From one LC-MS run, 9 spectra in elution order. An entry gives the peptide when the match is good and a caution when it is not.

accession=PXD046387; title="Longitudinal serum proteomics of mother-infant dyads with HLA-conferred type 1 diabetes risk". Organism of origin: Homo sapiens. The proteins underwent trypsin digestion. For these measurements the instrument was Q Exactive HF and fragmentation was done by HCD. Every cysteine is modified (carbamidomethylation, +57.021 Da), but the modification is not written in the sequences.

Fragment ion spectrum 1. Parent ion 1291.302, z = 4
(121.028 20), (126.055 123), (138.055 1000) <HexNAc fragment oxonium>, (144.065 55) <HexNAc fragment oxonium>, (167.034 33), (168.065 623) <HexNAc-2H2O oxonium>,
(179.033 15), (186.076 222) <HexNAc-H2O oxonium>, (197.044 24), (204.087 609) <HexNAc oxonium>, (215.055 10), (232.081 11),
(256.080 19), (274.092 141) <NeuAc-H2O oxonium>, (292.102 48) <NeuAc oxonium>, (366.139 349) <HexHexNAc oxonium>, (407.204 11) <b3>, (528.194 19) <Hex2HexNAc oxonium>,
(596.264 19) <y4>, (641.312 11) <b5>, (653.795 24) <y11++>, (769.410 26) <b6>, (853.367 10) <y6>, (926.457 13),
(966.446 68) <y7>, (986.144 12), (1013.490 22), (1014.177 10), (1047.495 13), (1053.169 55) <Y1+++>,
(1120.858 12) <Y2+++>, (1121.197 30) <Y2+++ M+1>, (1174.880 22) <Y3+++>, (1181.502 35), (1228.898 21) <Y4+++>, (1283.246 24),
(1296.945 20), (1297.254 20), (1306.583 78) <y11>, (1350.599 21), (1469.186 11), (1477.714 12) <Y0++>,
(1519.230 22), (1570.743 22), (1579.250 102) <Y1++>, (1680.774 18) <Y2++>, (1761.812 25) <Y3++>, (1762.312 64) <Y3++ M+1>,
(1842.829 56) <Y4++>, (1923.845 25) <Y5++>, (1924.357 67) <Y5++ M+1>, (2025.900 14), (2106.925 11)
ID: SRYPHKPEINSTTHPGADLQENFCR, glycosylated (about 2206 Da of glycan, composition uncertain), taking the precursor as the M+2 isotope peak 90%

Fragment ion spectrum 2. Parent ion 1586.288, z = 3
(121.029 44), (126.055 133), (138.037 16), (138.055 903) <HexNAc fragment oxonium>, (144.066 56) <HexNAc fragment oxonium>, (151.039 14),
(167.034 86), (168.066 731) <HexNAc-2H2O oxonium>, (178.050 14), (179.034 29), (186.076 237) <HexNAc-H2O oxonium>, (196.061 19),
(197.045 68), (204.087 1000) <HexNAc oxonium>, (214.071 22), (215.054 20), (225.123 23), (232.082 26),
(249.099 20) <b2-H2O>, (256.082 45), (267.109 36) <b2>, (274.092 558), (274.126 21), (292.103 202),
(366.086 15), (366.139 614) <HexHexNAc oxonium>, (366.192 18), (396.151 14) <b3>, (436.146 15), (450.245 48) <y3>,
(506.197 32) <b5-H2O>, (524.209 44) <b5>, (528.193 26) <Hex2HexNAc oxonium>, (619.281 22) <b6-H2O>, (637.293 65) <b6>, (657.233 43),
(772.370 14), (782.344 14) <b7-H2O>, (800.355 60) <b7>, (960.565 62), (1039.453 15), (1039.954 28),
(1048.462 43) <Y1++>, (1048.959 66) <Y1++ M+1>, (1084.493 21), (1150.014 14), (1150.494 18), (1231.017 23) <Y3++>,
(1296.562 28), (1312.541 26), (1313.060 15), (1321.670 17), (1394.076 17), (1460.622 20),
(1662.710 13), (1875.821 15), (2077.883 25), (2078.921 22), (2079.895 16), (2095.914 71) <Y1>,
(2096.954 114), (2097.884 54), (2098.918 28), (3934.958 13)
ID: EHEGAIYPDNTTDFQR, glycosylated (about 2864 Da of glycan, composition uncertain) 90%

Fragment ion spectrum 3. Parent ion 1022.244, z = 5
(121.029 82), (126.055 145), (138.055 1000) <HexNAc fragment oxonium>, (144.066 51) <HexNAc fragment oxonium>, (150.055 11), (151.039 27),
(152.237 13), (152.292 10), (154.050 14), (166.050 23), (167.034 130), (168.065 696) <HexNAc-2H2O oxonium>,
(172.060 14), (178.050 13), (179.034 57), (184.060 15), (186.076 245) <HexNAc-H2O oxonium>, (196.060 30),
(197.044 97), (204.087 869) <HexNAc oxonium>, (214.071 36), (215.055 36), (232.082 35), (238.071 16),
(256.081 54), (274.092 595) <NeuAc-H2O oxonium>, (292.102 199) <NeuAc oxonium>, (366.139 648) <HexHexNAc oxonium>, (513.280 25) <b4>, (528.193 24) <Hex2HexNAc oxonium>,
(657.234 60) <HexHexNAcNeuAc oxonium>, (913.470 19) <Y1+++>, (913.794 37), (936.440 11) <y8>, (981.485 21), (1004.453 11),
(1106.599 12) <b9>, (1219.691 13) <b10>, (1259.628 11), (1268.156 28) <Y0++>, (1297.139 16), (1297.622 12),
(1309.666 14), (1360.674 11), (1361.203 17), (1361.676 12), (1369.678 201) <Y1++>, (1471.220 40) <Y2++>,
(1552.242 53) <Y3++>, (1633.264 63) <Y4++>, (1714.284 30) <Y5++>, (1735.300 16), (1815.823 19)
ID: VYIHPFHLVIHN[Glycan:HexNAc5Hex6NeuAc2]ESTCEQLAK as its M+2 isotope 90%
PTMs: an N-glycan of composition HexNAc5Hex6NeuAc2 on N12 | Matched intensity: 82% | Cleavages seen: 4 of 20

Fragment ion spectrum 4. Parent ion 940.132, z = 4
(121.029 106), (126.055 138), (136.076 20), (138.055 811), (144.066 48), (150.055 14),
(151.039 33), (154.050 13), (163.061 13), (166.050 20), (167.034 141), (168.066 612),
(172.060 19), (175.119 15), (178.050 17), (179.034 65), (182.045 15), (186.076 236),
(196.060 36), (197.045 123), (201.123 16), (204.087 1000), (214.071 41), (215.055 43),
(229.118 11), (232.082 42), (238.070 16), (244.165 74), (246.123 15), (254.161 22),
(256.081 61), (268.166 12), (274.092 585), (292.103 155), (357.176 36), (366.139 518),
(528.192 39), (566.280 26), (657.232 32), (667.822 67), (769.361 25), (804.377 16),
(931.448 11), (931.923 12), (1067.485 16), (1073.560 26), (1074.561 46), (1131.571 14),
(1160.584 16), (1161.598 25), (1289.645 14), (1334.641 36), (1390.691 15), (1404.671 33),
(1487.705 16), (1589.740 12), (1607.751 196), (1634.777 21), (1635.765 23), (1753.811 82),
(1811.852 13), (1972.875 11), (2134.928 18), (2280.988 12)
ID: no reliable match

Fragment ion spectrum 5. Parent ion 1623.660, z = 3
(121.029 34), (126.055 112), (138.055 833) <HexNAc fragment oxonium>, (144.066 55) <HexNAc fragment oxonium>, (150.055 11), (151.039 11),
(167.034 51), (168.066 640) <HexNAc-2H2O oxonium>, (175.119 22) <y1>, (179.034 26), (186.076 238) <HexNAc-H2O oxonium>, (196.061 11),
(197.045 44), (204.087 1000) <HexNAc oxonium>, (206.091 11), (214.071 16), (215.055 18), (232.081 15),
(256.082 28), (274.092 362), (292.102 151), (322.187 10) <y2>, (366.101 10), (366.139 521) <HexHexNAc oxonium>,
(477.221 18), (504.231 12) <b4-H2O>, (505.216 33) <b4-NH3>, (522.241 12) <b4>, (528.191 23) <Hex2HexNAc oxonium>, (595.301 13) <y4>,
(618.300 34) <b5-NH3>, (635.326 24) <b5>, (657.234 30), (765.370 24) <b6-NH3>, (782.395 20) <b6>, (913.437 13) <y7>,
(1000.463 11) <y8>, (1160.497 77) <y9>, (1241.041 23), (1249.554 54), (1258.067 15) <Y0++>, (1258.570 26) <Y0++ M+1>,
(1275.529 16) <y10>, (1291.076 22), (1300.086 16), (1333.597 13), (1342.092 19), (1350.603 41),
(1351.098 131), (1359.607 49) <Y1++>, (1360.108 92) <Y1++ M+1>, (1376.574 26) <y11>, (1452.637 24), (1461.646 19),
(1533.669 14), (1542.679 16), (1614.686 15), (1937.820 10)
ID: QQQHLFGSNVTDCSGNFCLFR with an N-glycan of about 2353 Da, composition not settled, taking the precursor as the M+1 isotope peak 90%

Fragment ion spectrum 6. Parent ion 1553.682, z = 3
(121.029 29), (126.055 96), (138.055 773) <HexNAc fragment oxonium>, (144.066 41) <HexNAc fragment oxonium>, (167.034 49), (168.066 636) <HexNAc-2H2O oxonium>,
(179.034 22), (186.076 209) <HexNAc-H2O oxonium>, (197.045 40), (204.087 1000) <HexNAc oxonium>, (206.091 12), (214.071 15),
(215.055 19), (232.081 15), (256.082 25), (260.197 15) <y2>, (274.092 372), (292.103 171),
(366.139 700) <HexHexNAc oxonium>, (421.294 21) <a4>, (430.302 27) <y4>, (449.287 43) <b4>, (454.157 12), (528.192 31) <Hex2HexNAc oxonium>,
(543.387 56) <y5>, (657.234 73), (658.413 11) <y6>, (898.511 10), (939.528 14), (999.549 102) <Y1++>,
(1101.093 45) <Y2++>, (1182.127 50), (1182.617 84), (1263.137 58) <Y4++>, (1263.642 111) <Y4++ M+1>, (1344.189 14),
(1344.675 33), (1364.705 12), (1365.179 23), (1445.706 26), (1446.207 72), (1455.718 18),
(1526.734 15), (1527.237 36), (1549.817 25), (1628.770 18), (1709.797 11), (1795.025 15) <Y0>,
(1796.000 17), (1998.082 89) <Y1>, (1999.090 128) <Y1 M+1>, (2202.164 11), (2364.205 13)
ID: VVLHPNYSQVDIGLIK carrying about 2864 Da of N-glycan of unsettled composition 90%

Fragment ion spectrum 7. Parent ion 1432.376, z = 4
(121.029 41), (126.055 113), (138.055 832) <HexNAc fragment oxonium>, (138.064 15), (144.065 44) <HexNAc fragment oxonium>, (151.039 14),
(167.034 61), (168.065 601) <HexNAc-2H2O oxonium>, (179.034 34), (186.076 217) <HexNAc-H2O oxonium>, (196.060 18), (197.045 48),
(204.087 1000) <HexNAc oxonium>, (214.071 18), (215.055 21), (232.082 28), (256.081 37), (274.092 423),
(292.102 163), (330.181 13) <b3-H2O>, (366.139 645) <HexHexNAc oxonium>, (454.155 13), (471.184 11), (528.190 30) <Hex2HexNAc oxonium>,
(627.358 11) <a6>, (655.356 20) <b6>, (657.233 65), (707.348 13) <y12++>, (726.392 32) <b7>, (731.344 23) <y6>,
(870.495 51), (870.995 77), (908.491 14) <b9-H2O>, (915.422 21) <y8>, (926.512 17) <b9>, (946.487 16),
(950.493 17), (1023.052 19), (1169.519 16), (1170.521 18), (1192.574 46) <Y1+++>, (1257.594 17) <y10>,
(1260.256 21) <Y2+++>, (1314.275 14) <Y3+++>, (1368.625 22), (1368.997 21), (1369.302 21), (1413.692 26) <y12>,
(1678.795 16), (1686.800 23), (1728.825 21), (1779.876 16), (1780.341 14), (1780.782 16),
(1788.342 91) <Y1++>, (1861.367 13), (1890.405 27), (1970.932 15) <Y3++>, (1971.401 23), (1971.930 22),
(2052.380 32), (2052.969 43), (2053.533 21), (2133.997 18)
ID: FSLLGHASISCTVENETIGVWRPSPPTCEK carrying about 2353 Da of N-glycan of unsettled composition, taking the precursor as the M+1 isotope peak 90%

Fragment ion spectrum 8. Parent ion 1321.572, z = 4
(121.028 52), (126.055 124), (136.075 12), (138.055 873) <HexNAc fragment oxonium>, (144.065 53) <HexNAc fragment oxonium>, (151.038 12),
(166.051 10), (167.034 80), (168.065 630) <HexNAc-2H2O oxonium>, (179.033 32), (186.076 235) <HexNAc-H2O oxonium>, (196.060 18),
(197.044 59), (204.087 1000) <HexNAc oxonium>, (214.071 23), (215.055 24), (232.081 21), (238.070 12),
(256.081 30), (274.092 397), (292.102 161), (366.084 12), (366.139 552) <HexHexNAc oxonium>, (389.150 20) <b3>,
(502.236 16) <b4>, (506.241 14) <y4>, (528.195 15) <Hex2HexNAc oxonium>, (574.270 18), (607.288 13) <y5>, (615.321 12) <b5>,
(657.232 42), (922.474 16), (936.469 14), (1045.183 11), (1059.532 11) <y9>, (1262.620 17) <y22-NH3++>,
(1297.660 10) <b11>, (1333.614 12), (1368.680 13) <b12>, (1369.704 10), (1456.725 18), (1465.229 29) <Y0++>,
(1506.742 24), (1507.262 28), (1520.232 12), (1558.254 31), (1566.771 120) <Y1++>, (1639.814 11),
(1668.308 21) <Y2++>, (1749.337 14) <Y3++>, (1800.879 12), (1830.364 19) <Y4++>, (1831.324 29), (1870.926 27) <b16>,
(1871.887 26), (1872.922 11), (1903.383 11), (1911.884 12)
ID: ICDLLVANNHFAHFFAPQNLTNMNK with an N-glycan of about 2353 Da, composition not settled, taking the precursor as the M+1 isotope peak 90%

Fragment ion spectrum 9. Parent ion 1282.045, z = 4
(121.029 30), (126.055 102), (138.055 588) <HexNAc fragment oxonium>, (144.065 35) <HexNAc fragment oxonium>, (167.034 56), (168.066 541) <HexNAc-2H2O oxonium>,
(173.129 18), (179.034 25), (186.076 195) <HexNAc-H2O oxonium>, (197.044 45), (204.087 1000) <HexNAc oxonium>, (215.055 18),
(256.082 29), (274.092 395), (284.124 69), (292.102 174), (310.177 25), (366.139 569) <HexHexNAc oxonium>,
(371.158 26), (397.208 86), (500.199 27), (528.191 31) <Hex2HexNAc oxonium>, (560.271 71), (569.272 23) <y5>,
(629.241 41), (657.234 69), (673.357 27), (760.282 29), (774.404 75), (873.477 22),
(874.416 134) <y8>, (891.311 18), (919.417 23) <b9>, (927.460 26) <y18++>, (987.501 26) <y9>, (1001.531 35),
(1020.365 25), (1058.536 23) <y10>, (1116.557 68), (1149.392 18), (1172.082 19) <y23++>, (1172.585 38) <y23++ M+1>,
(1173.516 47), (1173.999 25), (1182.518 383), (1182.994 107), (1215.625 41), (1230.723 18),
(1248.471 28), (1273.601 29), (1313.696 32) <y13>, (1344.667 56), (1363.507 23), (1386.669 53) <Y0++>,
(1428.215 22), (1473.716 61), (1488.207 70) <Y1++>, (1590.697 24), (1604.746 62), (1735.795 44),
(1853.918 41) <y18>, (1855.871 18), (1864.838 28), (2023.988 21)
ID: NISDGFDGIPDNVDAALALPAHSYSGR carrying about 2353 Da of N-glycan of unsettled composition 90%